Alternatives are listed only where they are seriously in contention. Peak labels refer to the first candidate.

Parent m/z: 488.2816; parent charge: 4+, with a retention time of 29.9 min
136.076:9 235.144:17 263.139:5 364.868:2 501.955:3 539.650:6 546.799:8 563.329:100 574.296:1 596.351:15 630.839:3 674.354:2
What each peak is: immonium Y = 136.076, a(2)+ = 235.144, b(2)+ = 263.139, y(11)+++ = 364.868, y(15)+++ = 501.955, y(16)+++ = 539.650, y(11)++ = 546.799, y(17)+++ = 563.329, y(18)+++ = 596.351
Assignment: YVAIARALPAGPRPSTPGR (probable, 90%)
Backbone bonds with an ion: 5 of 18 | Observed mass: 1949.097 Da | Order not fixed by the main ion series: A5-L8, P9-R19

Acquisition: Experimental condition: run type: standard. Which fragmentation method? HCD. The sample consists of synthetic peptides.